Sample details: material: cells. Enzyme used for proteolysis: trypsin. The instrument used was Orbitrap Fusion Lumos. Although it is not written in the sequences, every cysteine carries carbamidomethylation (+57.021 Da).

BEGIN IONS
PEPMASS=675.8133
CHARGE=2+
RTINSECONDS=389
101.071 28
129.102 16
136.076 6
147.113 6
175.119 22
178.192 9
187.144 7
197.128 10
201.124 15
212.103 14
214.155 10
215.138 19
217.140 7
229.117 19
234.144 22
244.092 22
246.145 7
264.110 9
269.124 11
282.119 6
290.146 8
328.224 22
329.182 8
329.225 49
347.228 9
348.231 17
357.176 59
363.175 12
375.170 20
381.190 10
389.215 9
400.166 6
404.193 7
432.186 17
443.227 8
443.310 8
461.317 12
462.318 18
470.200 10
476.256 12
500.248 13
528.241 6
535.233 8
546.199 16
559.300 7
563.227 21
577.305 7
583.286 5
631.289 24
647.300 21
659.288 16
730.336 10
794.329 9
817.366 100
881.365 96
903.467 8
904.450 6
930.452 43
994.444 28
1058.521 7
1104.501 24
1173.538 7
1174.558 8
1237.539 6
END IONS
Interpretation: IDQISM[Oxidation]EEVDR
Certainty: confident, 99%
Chemical formula: C54H91N15O23S; Calculated monoisotopic mass: 1349.6133 Da; Observed mass: 1349.612 Da; Residues whose order the peaks leave open: none
Annotation: 101.071 is immonium Q, 175.119 is y1, 201.124 is a2, 229.117 is b2, 290.146 is y2, 329.182 is a3, 357.176 is b3, 389.215 is y3, 432.186 is y7-H2O^2, 500.248 is y4-H2O, 647.300 is y5, 730.336 is y6-CH4SO, 794.329 is y6, 817.366 is y7-CH4SO, 881.365 is y7, 930.452 is y8-CH4SO, 994.444 is y8, 1104.501 is y9-H2O, 1173.538 is y10-CH4SO, 1237.539 is y10